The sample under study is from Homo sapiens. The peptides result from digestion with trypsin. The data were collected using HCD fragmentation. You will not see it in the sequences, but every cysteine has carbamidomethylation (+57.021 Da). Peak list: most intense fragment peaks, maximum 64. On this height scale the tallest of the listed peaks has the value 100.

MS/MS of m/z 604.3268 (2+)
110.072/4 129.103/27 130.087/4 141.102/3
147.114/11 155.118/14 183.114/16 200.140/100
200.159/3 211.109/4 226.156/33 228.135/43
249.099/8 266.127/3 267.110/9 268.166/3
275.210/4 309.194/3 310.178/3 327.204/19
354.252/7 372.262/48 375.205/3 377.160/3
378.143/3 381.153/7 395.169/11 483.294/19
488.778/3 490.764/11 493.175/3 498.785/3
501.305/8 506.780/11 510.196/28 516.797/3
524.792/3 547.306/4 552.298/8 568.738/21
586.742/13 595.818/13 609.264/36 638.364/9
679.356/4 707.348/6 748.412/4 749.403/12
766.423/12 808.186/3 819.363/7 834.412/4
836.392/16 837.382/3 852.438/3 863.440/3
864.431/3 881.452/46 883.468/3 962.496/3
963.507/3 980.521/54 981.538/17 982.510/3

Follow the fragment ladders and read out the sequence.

With m/z 604.3268 and charge 2+, the precursor has a neutral mass of 1206.639 Da.

Series: y; read from: C-terminus; start: water plus a proton (19.018):
y1 147.114: +128.096 = K
y2 275.210: +128.096 = K
y3 372.262: +97.052 = P
y4 501.305: +129.043 = E
y5 638.364: +137.059 = H
y6 766.423: +128.059 = Q
y7 881.452: +115.029 = D
y8 980.521: +99.069 = V
Spacing between the final y ion and MH+: 227.13 = perhaps A + R, or L/I + N, or Q + V (order unknown)

For the b series, read from the N-terminus and start from a proton (1.007):
b2 228.135: +227.128 = perhaps A + R, or L/I + N, or Q + V (order unknown)
b3 327.204: +99.069 = V
b(n) 707.348: +380.144 = a gap that this step does not resolve
b(n) 836.392: +129.044 = E
Gap between the last b ion and the whole peptide (MH+, less water): 353.24 = a gap that this step does not resolve

So far the sequence reads (227.128 Da)VDQHEPKK, with masses in place of the unread parts.

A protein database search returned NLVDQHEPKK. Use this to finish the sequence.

The gap of 227.128 is NL, calculated 227.127.
The peptide's calculated mass is 1206.636 Da.

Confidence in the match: confident
Fragment matches: [(200.140, "a2"), (980.521, "y8"), (372.262, "y3"), (881.452, "y7"), (228.135, "b2"), (226.156, "int PK"), (510.196, "int DQHE"), (129.103, "y1-H2O"), (483.294, "y4-H2O"), (327.204, "b3"), (836.392, "b7"), (595.818, "parent-NH3++"), (749.403, "y6-NH3"), (766.423, "y6"), (490.764, "y8++"), (147.114, "y1"), (395.169, "int QHE"), (638.364, "y5"), (267.110, "int HE"), (501.305, "y4"), (249.099, "int HE-H2O"), (354.252, "y3-H2O"), (381.153, "int DQH"), (819.363, "b7-NH3"), (707.348, "b6"), (211.109, "b2-NH3"), (748.412, "y6-H2O"), (110.072, "Imm-H"), (130.087, "y1-NH3"), (547.306, "y9++"), (679.356, "a6"), (275.210, "y2"), (266.127, "int QH"), (377.160, "int QHE-H2O"), (864.431, "y7-NH3"), (375.205, "y6-NH3++"), (309.194, "b3-H2O"), (310.178, "b3-NH3"), (863.440, "y7-H2O")]